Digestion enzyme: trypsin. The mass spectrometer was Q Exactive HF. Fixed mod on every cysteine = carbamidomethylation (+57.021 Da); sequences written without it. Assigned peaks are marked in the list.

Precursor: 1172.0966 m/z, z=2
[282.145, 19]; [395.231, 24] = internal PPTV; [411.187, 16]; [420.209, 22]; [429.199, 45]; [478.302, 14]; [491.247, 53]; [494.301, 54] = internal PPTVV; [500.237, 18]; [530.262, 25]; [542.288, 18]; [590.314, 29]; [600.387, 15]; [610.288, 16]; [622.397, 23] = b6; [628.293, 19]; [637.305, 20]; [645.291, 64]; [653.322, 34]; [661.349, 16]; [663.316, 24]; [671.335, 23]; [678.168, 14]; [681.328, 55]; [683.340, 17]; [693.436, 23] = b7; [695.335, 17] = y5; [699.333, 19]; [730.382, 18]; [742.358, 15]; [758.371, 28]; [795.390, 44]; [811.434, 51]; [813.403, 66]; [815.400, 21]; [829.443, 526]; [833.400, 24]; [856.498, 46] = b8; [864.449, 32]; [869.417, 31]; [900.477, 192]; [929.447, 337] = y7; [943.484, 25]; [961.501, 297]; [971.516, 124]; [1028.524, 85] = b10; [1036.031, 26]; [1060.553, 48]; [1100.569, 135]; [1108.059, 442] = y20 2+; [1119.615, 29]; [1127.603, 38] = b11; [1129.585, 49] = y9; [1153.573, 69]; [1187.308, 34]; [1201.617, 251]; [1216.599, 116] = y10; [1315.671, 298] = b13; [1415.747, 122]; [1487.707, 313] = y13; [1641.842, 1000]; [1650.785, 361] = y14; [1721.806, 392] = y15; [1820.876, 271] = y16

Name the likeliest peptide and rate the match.
KPPTVVAYGDVSTVPHYEEVR (90%)